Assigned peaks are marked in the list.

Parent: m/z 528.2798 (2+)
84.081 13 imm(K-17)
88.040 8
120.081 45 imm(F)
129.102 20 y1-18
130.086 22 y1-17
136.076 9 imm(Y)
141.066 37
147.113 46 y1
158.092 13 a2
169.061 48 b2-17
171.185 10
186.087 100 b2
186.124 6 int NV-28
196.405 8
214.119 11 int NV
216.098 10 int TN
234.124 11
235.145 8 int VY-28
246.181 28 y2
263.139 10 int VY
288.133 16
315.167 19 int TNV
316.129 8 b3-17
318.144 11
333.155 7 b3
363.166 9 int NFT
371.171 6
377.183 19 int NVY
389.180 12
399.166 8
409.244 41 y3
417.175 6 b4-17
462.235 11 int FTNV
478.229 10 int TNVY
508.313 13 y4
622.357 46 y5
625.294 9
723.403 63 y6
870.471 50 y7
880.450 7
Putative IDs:
* ANFTNVYVK | firm
Molecular formula: C49H74N12O14
Bond coverage: 7 of 8
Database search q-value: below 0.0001
Organism: Sordaria macrospora
Observed mass: 1054.545 Da
Order not shown by the fragments: A1-N2

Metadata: Organism: Sordaria macrospora. The sample: strain: R19027 (wild type); genotype: wild type; genome: PRJNA391581; material: mycelium; time: 7 days; medium: BMM liquid medium; method: trypsin digestion, pH 8. Digested with trypsin.